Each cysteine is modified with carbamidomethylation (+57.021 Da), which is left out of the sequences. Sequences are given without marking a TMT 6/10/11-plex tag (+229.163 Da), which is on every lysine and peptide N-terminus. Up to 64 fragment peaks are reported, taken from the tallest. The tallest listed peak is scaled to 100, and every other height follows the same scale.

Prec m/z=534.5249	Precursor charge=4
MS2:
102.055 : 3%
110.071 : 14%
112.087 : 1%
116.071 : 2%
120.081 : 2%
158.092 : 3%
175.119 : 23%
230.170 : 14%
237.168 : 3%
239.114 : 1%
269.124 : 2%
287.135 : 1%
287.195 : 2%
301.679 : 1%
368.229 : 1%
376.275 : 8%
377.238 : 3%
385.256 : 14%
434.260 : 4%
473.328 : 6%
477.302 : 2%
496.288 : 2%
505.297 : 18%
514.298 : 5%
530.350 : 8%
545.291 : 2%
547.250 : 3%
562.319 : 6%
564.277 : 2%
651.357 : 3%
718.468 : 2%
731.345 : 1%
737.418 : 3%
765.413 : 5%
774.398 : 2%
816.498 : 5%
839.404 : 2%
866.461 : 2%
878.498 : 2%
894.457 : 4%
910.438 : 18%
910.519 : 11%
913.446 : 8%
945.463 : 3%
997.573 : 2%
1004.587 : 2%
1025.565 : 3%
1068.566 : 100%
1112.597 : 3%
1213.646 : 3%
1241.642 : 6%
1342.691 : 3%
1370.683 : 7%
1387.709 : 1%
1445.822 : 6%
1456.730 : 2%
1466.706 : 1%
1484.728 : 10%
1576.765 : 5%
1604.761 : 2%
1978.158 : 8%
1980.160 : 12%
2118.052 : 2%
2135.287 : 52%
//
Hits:
#1 MKCFSEENHEPLR [high, 99%]
Calculated monoisotopic mass: 2134.0705 Da
Mass error: -0.0 ppm
Backbone bonds with an ion: 10 of 12
Residues whose order the peaks leave open: M1-K2, P11-L12
Peak identities: {"imm E": 102.055, "imm H": 110.071, "imm R-NH3": 112.087, "imm F": 120.081, "y1-NH3": 158.092, "y1": 175.119, "intact tag": 230.170, "y3-NH3": 368.229, "y3": 385.256, "y4-H2O": 496.288, "y4": 514.298, "y9-NH3^2+": 547.250, "y5": 651.357, "b2": 718.468, "b3": 878.498, "a4": 997.573, "b4": 1025.565, "b5": 1112.597, "a6": 1213.646, "b6": 1241.642, "a7": 1342.691, "b7": 1370.683, "a8": 1456.730, "b8-H2O": 1466.706, "b8": 1484.728, "b9-NH3": 1604.761}

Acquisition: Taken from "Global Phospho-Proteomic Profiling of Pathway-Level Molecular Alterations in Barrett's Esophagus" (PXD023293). Biological source: Homo sapiens. Experimental condition: material: esophageal biopsy; multiplexed: Barrett's esophagus, paired adjacent normal and non-Barrett's control biopsies. Protein digestion was performed with trypsin. The instrument used was Q Exactive HF-X. Where isotope peaks gave a fragment's charge, it was converted to its singly charged m/z.